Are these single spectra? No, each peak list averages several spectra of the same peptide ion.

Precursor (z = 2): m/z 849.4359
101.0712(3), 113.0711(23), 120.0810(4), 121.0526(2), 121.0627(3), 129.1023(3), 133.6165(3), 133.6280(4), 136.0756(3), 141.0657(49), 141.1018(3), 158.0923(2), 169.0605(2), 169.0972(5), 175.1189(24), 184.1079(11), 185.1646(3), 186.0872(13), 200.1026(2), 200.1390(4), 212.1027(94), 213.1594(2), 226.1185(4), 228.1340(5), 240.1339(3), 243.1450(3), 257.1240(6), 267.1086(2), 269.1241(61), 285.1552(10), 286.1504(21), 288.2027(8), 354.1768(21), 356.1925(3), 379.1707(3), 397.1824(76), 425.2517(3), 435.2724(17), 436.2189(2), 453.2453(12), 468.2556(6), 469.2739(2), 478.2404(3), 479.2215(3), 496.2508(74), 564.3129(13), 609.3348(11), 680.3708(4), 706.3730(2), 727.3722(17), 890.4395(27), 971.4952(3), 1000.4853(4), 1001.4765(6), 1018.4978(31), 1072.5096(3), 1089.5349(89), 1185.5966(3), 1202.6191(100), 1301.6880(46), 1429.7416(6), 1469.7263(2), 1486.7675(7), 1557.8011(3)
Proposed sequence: [+43.0058]-PAGQVIAQYYEFLR [99%]
Mods: carbamylation on the N-terminus
Monoisotopic mass: 1696.8573 Da
Bond coverage: 13 of 13
Matched peaks:
175.1189	y1
288.2027	y2
435.2724	y3
564.3129	y4
727.3722	y5
890.4395	y6
1018.4978	y7
1089.5349	y8
1202.6191	y9
1301.6880	y10
1429.7416	y11
1486.7675	y12
1557.8011	y13
141.0657	b1
212.1027	b2
269.1241	b3
397.1824	b4
496.2508	b5
609.3348	b6
680.3708	b7
971.4952	b9
158.0923	y1-17
1000.4853	y7-18
1001.4765	y7-17
1072.5096	y8-17
1185.5966	y9-17
706.3730	y11-18(2+)
379.1707	b4-18
478.2404	b5-18
479.2215	b5-17
113.0711	a1
184.1079	a2
468.2556	a5
185.1646	int VI-28
186.0872	int GQ
200.1026	int AQ
200.1390	int QV-28
213.1594	int VI
228.1340	int QV
257.1240	int AGQ
285.1552	int GQV
356.1925	int AGQV
101.0712	imm Q
120.0810	imm F
136.0756	imm Y

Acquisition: organism=Escherichia coli. The experiment used HCD for fragmentation.